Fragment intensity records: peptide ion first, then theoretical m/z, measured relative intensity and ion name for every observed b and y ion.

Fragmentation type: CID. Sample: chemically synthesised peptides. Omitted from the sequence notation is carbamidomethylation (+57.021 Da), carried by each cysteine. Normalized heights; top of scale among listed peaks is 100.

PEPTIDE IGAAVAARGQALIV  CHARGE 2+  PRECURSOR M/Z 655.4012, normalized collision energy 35
231.1703: 4 <y2>;
242.1499: 1 <b3>;
313.1870: 1 <b4>;
344.2544: 2 <y3>;
355.7190: 1 <b8^2>;
378.7400: 1 <y7^2>;
384.2298: 1 <b9^2>;
412.2554: 2 <b5>;
414.2585: 1 <y8^2>;
415.2915: 2 <y4>;
448.2591: 2 <b10^2>;
483.7776: 35 <b11^2>;
534.8298: 1 <y11^2>;
540.3196: 100 <b12^2>;
543.3501: 1 <y5>;
554.3297: 2 <b7>;
570.3484: 1 <y12^2>;
596.8617: 77 <b13^2>;
600.3715: 2 <y6>;
710.4308: 7 <b8>;
756.4727: 2 <y7>;
767.4523: 1 <b9>;
827.5098: 4 <y8>;
895.5108: 10 <b10>;
898.5469: 7 <y9>;
966.5479: 15 <b11>;
997.6153: 2 <y10>;
1068.6523: 1 <y11>;
1079.6320: 28 <b12>;
1139.6896: 1 <y12>;
1192.7161: 1 <b13>;
1196.7109: 1 <y13>

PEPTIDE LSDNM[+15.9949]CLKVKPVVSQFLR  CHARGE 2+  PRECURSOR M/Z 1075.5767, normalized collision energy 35
430.1932: 1 <b4>;
435.2714: 1 <y3>;
537.3269: 2 <y9^2>;
539.2570: 1 <b9^2>;
563.3300: 4 <y4>;
577.2286: 1 <b5>;
586.8611: 1 <y10^2>;
603.3045: 1 <b10^2>;
650.3621: 13 <y5>;
701.3651: 2 <b12^2>;
707.4507: 2 <y12^2>;
737.2593: 2 <b6>;
749.4304: 7 <y6>;
794.4153: 1 <b14^2>;
848.4988: 5 <y7>;
850.3433: 5 <b7>;
860.9837: 5 <y14^2>;
918.0051: 63 <y15^2>;
931.9788: 1 <b16^2>;
945.5516: 100 <y8>;
975.5186: 14 <y16^2>;
978.4383: 10 <b8>;
988.5208: 8 <b17^2>;
1019.0346: 6 <y17^2>;
1073.6466: 1 <y9>;
1077.5067: 3 <b9>;
1172.7150: 36 <y10>;
1205.6017: 22 <b10>;
1300.8099: 26 <y11>;
1302.6544: 2 <b11>;
1401.7229: 5 <b12>;
1413.8940: 6 <y12>;
1500.7913: 4 <b13>;
1573.9247: 3 <y13>;
1715.8818: 1 <b15>;
1835.0031: 1 <y15>;
1862.9503: 1 <b16>;
1976.0344: 4 <b17>

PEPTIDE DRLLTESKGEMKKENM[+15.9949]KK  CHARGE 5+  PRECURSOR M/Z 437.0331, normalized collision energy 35
138.1075: 1 <y2^2>;
141.4192: 1 <y3^3>;
147.1128: 5 <y1>;
179.4335: 1 <y4^3>;
193.1133: 1 <b3^2>;
222.4478: 1 <y5^3>;
249.6554: 1 <b4^2>;
265.1461: 1 <y6^3>;
272.1353: 6 <b2>;
275.2078: 2 <y2>;
300.1792: 8 <b5^2>;
315.1784: 4 <b8^3>;
333.1680: 3 <y5^2>;
334.1856: 1 <b9^3>;
351.5245: 17 <y8^3>;
364.7005: 47 <b6^2>;
377.1998: 3 <b10^3>;
385.2194: 38 <b3>;
394.5388: 12 <y9^3>;
413.5459: 43 <y10^3>;
420.8799: 100 <b11^3>;
422.2432: 52 <y3>;
456.2442: 5 <y11^3>;
461.2629: 4 <y7^2>;
472.2640: 9 <b8^2>;
485.2549: 32 <y12^3>;
498.3035: 39 <b4>;
500.7747: 47 <b9^2>;
528.2691: 39 <y13^3>;
536.2861: 8 <y4>;
549.2908: 1 <b14^3>;
565.2960: 14 <b10^2>;
587.3051: 4 <b15^3>;
591.3045: 4 <y9^2>;
599.3511: 8 <b5>;
619.8152: 7 <y10^2>;
636.3169: 3 <b16^3>;
637.3410: 6 <y16^3>;
665.3287: 1 <y5>;
679.0152: 1 <b17^3>;
689.3748: 1 <y17^3>;
727.3787: 6 <y12^2>;
728.3937: 11 <b6>;
815.4258: 1 <b7>;
823.4326: 1 <b14^2>;
842.4238: 1 <y14^2>;
880.4540: 1 <b15^2>;
943.5208: 1 <b8>;
955.5079: 1 <y16^2>;
1000.5422: 1 <b9>;
1052.5591: 1 <y8>

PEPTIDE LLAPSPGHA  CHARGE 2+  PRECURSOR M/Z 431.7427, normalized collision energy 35
191.0977: 1 <y4^2>;
227.1139: 71 <y2>;
227.1754: 71 <b2>;
234.6137: 1 <y5^2>;
283.1401: 10 <y6^2>;
284.1353: 1 <y3>;
298.2125: 57 <b3>;
318.6586: 41 <y7^2>;
375.2007: 1 <y8^2>;
381.1881: 4 <y4>;
387.2189: 3 <b8^2>;
395.2653: 1 <b4>;
468.2201: 3 <y5>;
482.2973: 1 <b5>;
565.2729: 100 <y6>;
579.3501: 1 <b6>;
636.3100: 93 <y7>;
636.3715: 93 <b7>;
749.3940: 1 <y8>;
773.4304: 1 <b8>

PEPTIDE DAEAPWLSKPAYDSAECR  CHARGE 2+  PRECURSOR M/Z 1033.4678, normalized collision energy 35
316.1139: 1 <b3>;
335.1496: 4 <y2>;
387.1510: 1 <b4>;
464.1922: 1 <y3>;
484.2038: 5 <b5>;
499.7507: 1 <b9^2>;
535.2293: 1 <y4>;
548.2771: 1 <b10^2>;
598.7719: 1 <y10^2>;
622.2614: 26 <y5>;
642.2879: 1 <y11^2>;
665.3273: 1 <b12^2>;
670.2831: 3 <b6>;
698.8299: 2 <y12^2>;
737.2883: 5 <y6>;
766.3568: 1 <b14^2>;
783.3672: 10 <b7>;
791.8696: 2 <y13^2>;
840.3959: 52 <y14^2>;
870.3992: 8 <b8>;
875.9145: 32 <y15^2>;
900.3516: 5 <y7>;
940.4358: 5 <y16^2>;
946.4120: 1 <b17^2>;
971.3887: 4 <y8>;
975.9543: 33 <y17^2>;
998.4942: 2 <b9>;
1068.4415: 100 <y9>;
1095.5470: 1 <b10>;
1166.5841: 1 <b11>;
1196.5365: 17 <y10>;
1283.5685: 38 <y11>;
1329.6473: 2 <b12>;
1396.6526: 10 <y12>;
1444.6743: 14 <b13>;
1531.7063: 1 <b14>;
1582.7318: 3 <y13>;
1602.7434: 1 <b15>;
1679.7847: 9 <y14>;
1731.7860: 3 <b16>;
1750.8218: 1 <y15>;
1891.8167: 1 <b17>

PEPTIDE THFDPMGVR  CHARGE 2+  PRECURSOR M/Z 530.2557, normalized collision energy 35
175.1190: 2 <y1>;
231.6283: 1 <y4^2>;
239.1139: 38 <b2>;
251.1082: 1 <b4^2>;
274.1874: 1 <y2>;
280.1547: 1 <y5^2>;
299.6346: 1 <b5^2>;
331.2088: 2 <y3>;
386.1823: 19 <b3>;
393.6656: 1 <b7^2>;
411.2024: 1 <y7^2>;
462.2493: 1 <y4>;
479.7318: 17 <y8^2>;
501.2092: 32 <b4>;
559.3021: 60 <y5>;
598.2620: 2 <b5>;
674.3290: 25 <y6>;
729.3025: 4 <b6>;
786.3239: 1 <b7>;
821.3975: 100 <y7>;
885.3923: 4 <b8>;
958.4564: 1 <y8>

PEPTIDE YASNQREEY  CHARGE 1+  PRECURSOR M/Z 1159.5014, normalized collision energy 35
322.1397: 1 <b3>;
436.1827: 1 <b4>;
440.1664: 1 <y3>;
564.2413: 6 <b5>;
596.2675: 5 <y4>;
720.3423: 27 <b6>;
724.3260: 6 <y5>;
838.3690: 3 <y6>;
849.3849: 25 <b7>;
925.4010: 9 <y7>;
978.4276: 79 <b8>;
996.4381: 100 <y8>

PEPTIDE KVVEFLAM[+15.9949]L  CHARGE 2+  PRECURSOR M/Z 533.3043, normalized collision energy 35
228.1707: 3 <b2>;
279.1373: 32 <y2>;
302.1787: 1 <b5^2>;
327.2391: 17 <b3>;
350.1744: 38 <y3>;
358.7207: 1 <b6^2>;
394.2393: 6 <b7^2>;
456.2816: 26 <b4>;
463.2585: 38 <y4>;
467.7570: 100 <b8^2>;
603.3501: 47 <b5>;
610.3269: 29 <y5>;
716.4341: 58 <b6>;
739.3695: 25 <y6>;
787.4713: 66 <b7>;
838.4379: 7 <y7>;
934.5067: 41 <b8>;
937.5063: 1 <y8>